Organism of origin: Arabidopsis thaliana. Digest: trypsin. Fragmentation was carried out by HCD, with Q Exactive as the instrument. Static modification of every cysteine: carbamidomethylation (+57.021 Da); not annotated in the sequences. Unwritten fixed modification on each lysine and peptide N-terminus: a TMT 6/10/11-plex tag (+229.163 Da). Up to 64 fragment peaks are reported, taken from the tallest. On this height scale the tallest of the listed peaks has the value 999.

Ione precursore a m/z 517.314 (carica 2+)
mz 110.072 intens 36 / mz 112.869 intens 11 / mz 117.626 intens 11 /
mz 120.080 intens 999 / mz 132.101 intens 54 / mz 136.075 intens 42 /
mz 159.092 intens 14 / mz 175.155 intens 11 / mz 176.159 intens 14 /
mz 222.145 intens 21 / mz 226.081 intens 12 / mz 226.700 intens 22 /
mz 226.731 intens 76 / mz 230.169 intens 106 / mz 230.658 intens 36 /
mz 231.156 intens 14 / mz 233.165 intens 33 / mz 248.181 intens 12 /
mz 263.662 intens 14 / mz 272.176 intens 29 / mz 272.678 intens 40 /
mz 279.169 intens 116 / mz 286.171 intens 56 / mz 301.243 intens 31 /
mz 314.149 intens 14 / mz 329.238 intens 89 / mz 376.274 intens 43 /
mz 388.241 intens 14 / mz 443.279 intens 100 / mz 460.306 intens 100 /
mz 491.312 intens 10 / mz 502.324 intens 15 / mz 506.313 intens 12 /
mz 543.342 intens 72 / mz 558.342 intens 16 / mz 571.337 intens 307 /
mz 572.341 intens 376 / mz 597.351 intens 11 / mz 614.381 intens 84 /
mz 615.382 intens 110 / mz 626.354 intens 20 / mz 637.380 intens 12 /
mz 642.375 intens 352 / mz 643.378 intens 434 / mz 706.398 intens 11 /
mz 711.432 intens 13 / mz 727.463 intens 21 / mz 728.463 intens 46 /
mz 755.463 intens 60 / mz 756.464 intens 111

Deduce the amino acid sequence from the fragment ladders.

Precursor m/z = 517.314, charge = 2+, neutral mass = 1032.613 Da.

The b ions, taken from the N-terminus, build up from a proton (1.007):
b1 329.238: +328.231 = V with the terminal +229.16
b2 443.279: +114.041 = N
b3 571.337: +128.058 = Q
b4 642.375: +71.038 = A
b5 755.463: +113.088 = L/I
Step from the last b ion to MH+ less water: 260.15 = maybe F + L/I; order not shown

These singly charged ions give only part of the sequence: VNQAL{260.15}. L stands for leucine or isoleucine, which have the same mass.

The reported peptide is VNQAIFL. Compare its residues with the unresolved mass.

FL accounts for the 260.15 gap (calc. 260.152).
Whole peptide: calculated 1032.617 Da, measured 1032.613.

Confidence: very strong
Ions assigned: 120.080 immonium F; 132.101 y1; 230.169 cleaved tag; 279.169 y2; 301.243 a1; 314.149 internal-NQA; 329.238 b1; 443.279 b2; 543.342 a3; 571.337 b3; 614.381 a4; 642.375 b4; 727.463 a5; 755.463 b5